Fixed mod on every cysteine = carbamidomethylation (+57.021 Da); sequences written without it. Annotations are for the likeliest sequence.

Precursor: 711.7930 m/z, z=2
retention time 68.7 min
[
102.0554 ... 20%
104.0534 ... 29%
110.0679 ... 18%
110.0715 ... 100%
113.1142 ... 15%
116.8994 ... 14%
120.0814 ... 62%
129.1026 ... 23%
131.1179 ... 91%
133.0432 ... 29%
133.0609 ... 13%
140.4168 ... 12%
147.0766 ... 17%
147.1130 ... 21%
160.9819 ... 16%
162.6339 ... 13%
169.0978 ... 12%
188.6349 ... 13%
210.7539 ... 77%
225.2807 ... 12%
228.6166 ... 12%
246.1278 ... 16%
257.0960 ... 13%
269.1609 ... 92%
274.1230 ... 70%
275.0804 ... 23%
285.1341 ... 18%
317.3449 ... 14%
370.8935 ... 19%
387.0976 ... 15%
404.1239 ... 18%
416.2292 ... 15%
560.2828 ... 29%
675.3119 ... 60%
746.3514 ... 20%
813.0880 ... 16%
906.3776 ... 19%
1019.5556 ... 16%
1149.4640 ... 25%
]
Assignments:
imm(H) 110.0715
y2 269.1609
b2 274.1230
imm(F) 120.0814
y6 675.3119
y5 560.2828
imm(C(cam)) 133.0432
y10 1149.4640
int. CN 275.0804
imm(E) 102.0554
y7 746.3514
y8 906.3776
int. CNE 404.1239
int. FH 285.1341
a2 246.1278
y3 416.2292
Proposed peptides:
1. LCNECADGSFHL [99%]
Mass error: +0.7 ppm
Intensity explained: 55%
Protein match: Basement membrane-specific heparan sulfate proteoglycan core protein (HSPG2, P98160)
Location: 902-913
Neutral mass: 1421.571 Da

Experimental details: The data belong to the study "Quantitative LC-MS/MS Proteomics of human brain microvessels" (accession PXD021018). Species: Homo sapiens. Sample conditions: material: brain microvessels; extract: tryptic peptides (FASP). The protein sample was treated with trypsin for digestion. The spectra come from Q Exactive HF, and fragmentation was by HCD.